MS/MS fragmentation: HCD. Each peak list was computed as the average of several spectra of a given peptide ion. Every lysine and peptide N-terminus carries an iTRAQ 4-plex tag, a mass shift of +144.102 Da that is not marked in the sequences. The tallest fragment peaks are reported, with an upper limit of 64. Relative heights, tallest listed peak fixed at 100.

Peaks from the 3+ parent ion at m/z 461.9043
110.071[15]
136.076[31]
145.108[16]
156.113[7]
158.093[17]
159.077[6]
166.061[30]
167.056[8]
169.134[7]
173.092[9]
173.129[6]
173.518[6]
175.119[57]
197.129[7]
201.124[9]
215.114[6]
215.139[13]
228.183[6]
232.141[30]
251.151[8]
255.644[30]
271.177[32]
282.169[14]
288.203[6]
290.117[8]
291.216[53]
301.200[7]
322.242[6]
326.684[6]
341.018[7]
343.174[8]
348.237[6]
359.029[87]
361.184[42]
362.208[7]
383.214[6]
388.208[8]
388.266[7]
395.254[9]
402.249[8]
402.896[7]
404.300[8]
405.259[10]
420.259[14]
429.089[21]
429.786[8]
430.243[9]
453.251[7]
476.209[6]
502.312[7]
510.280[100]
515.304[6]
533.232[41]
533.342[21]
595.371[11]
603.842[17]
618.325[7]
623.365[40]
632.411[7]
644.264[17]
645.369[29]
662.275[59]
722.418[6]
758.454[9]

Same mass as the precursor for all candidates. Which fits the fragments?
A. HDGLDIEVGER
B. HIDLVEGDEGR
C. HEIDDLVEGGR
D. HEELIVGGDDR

HIDLVEGDEGR, labeled B. Matches (b and y ions) = 3 for A, 11 for B, 3 for C and 2 for D.

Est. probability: 0.99
Assignments:
y1+ 175.119
y2+ 232.141
y3+ 361.184
y4+ 476.209
y5+ 533.232
y6+ 662.275
b1+ 282.169
b2+ 395.254
b3+ 510.280
b3++ 255.644
b4+ 623.365
y1-NH3+ 158.093
y2-NH3+ 215.114
y3-H2O+ 343.174
y6-H2O+ 644.264
a4+ 595.371
immonium H 110.071
intact tag 145.108